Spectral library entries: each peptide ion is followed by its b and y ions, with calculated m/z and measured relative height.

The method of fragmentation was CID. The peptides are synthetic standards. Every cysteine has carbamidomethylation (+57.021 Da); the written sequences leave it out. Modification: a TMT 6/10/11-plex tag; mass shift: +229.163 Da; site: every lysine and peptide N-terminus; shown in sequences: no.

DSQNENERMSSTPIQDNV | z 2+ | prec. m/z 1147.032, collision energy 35
<pre>
(345.20 40) <b1>
(432.23 10) <b2>
(560.29 10) <b3>
(667.30 10) <b9^2+>
(674.33 20) <b4>
(685.35 80) <y6>
(710.82 20) <b10^2+>
(754.34 10) <b11^2+>
(786.40 20) <y7>
(803.37 60) <b5>
(804.86 30) <b12^2+>
(853.39 20) <b13^2+>
(909.93 50) <b14^2+>
(917.42 20) <b6>
(931.42 10) <y16^2+>
(960.46 30) <y9>
(973.96 100) <b15^2+>
(1031.47 999) <b16^2+>
(1046.46 80) <b7>
(1088.49 280) <b17^2+>
(1091.50 10) <y10>
(1202.56 30) <b8>
(1247.60 60) <y11>
(1333.60 20) <b9>
(1376.65 10) <y12>
(1420.63 10) <b10>
(1490.69 50) <y13>
(1507.66 20) <b11>
(1608.71 60) <b12>
(1619.73 20) <y14>
(1733.78 20) <y15>
(1818.85 20) <b14>
(1948.87 70) <y17>
</pre>

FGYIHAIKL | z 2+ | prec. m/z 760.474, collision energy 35
<pre>
(377.24 100) <b1>
(405.77 20) <y5^2+>
(424.24 10) <b5^2+>
(434.26 110) <b2>
(459.76 20) <b6^2+>
(489.36 340) <y2>
(516.30 10) <b7^2+>
(572.36 40) <y8^2+>
(597.32 460) <b3>
(602.44 330) <y3>
(673.48 380) <y4>
(694.93 999) <b8^2+>
(710.41 480) <b4>
(810.54 619) <y5>
(847.47 280) <b5>
(918.50 290) <b6>
(923.62 220) <y6>
(1031.59 230) <b7>
(1086.69 60) <y7>
(1143.71 190) <y8>
</pre>

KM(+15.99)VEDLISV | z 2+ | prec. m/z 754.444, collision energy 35
<pre>
(481.79 40) <b4^2+>
(539.30 549) <b5^2+>
(587.43 20) <b1>
(595.85 649) <b6^2+>
(652.39 999) <b7^2+>
(695.90 360) <b8^2+>
(962.57 20) <b4>
(1077.60 10) <b5>
(1190.69 30) <b6>
(1303.77 20) <b7>
</pre>

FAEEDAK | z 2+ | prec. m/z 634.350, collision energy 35
<pre>
(376.28 140) <y1>
(377.24 170) <b1>
(447.31 979) <y2>
(448.28 300) <b2>
(562.34 140) <y3>
(577.32 210) <b3>
(691.38 190) <y4>
(706.36 120) <b4>
(820.42 160) <y5>
(821.39 999) <b5>
(891.46 260) <y6>
(892.42 160) <b6>
</pre>

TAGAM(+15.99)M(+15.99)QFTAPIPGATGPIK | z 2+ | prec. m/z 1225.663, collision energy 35
<pre>
(376.28 59) <y1>
(530.31 20) <b4>
(586.41 59) <y3>
(643.43 137) <y4>
(677.35 20) <b5>
(744.48 98) <y5>
(815.52 39) <y6>
(824.38 39) <b6>
(872.54 20) <y7>
(952.44 39) <b7>
(969.59 999) <y8>
(1082.68 20) <y9>
(1099.51 59) <b8>
(1179.73 470) <y10>
(1200.56 59) <b9>
(1250.77 137) <y11>
(1271.60 176) <b10>
(1351.81 98) <y12>
(1481.73 274) <b12>
(1498.88 59) <y13>
(1706.84 20) <b15>
(1807.89 20) <b16>
</pre>

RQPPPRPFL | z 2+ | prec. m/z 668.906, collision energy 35
<pre>
(354.72 50) <b4^2+>
(376.22 75) <y3>
(386.27 375) <b1>
(403.25 75) <b5^2+>
(481.30 649) <b6^2+>
(514.33 300) <b2>
(529.82 50) <b7^2+>
(603.36 624) <b8^2+>
(611.38 75) <b3>
(629.38 50) <y5>
(726.43 75) <y6>
(805.49 50) <b5>
(823.48 999) <y7>
(951.54 275) <y8>
(961.59 50) <b6>
</pre>

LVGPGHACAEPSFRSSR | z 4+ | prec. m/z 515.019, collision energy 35
<pre>
(343.25 20) <b1>
(349.18 20) <y3>
(395.74 230) <b6^2+>
(418.72 999) <y7^2+>
(431.26 140) <b7^2+>
(442.32 40) <b2>
(468.89 140) <y12^3+>
(483.24 40) <y8^2+>
(487.89 30) <y13^3+>
(499.34 150) <b3>
(518.76 10) <y9^2+>
(520.24 10) <y14^3+>
(539.25 40) <y15^3+>
(546.79 70) <b9^2+>
(570.30 20) <b14^3+>
(572.27 30) <y16^3+>
(596.40 10) <b4>
(598.78 470) <y10^2+>
(611.32 460) <b10^2+>
(628.32 30) <b16^3+>
(634.30 829) <y11^2+>
(652.35 20) <y5>
(653.42 260) <b5>
(702.83 60) <y12^2+>
(731.34 60) <y13^2+>
(779.86 20) <y14^2+>
(790.48 30) <b6>
(808.37 20) <y15^2+>
(857.91 10) <y16^2+>
(861.51 20) <b7>
</pre>

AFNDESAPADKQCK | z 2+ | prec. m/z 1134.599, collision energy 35
<pre>
(376.28 42) <y1>
(448.28 32) <b2>
(536.31 42) <y2>
(562.32 74) <b3>
(652.87 96) <y7^2+>
(664.36 32) <y3>
(677.35 446) <b4>
(731.91 42) <y9^2+>
(796.43 149) <y10^2+>
(802.92 21) <b11^2+>
(806.39 213) <b5>
(853.94 64) <y11^2+>
(866.95 42) <b12^2+>
(893.42 213) <b6>
(910.96 21) <y12^2+>
(946.96 96) <b13^2+>
(964.46 425) <b7>
(984.50 53) <y13^2+>
(1021.62 999) <y4>
(1061.51 32) <b8>
(1136.65 21) <y5>
(1207.69 32) <y6>
(1247.57 744) <b10>
(1304.74 595) <y7>
(1375.78 117) <y8>
(1462.81 213) <y9>
(1591.85 234) <y10>
(1604.83 53) <b11>
(1706.88 42) <y11>
(1732.89 64) <b12>
(1820.92 42) <y12>
(1967.99 32) <y13>
</pre>

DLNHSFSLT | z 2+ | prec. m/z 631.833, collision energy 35
<pre>
(345.20 58) <b1>
(355.20 115) <b4^2+>
(398.71 288) <b5^2+>
(458.28 58) <b2>
(467.25 19) <y4>
(472.25 423) <b6^2+>
(515.76 999) <b7^2+>
(554.28 154) <y5>
(572.32 461) <b3>
(691.34 19) <y6>
(709.38 154) <b4>
(796.42 135) <b5>
(943.48 58) <b6>
</pre>

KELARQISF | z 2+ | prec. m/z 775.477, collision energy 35
<pre>
(450.80 97) <b4^2+>
(528.85 935) <b5^2+>
(587.43 354) <b1>
(592.88 806) <b6^2+>
(649.42 999) <b7^2+>
(650.36 644) <y5>
(692.94 774) <b8^2+>
(716.47 580) <b2>
(721.40 258) <y6>
(829.55 193) <b3>
(834.48 677) <y7>
(900.59 226) <b4>
(963.53 322) <y8>
(1056.69 129) <b5>
(1184.75 32) <b6>
</pre>